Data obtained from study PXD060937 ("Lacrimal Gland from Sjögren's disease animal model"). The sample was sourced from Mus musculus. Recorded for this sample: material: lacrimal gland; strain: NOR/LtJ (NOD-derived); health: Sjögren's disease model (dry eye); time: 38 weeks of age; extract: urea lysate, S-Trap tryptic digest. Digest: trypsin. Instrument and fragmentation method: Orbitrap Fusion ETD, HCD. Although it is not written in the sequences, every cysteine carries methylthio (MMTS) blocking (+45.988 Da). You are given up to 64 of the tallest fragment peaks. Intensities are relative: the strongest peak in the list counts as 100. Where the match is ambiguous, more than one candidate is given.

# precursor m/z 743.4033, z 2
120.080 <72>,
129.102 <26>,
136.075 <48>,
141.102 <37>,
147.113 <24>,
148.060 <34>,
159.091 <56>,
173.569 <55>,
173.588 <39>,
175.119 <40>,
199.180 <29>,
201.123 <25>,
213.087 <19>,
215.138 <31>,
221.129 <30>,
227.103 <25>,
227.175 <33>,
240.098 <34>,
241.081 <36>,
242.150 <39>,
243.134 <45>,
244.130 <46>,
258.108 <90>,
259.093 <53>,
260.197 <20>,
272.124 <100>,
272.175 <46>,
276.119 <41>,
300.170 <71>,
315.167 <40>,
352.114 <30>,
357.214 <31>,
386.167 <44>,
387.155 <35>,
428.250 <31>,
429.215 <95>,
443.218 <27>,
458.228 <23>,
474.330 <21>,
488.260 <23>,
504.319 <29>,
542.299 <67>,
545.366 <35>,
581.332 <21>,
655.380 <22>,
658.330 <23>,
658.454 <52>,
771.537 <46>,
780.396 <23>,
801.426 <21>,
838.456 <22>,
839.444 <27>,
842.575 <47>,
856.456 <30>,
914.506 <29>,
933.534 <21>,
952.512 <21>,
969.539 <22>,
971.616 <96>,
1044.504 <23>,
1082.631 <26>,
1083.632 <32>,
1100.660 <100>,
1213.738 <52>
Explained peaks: 148.06 = y1; 276.12 = y2; 300.17 = b2; 429.22 = b3; 542.30 = b4; 655.38 = b5; 856.46 = b7; 969.54 = b8; 1082.63 = b9; 258.11 = y2-18; 259.09 = y2-17; 386.17 = y3-18; 387.16 = y3-17; 952.51 = b8-17; 272.18 = a2; 315.17 = internal INS; 428.25 = internal LINS; 159.09 = imm(W); 1083.63 = b9 M+1
Assignment: LWELINSLLQQE
Reliability: 99%
PTMs: none; Chemical formula: C68H108N16O21; Calculated mass: 1484.7875 Da; Matched intensity: 34%; Bonds covered: 9 of 11; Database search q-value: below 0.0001; Protein: Submaxillary gland androgen-regulated protein 3A (Smr3a, Q61900)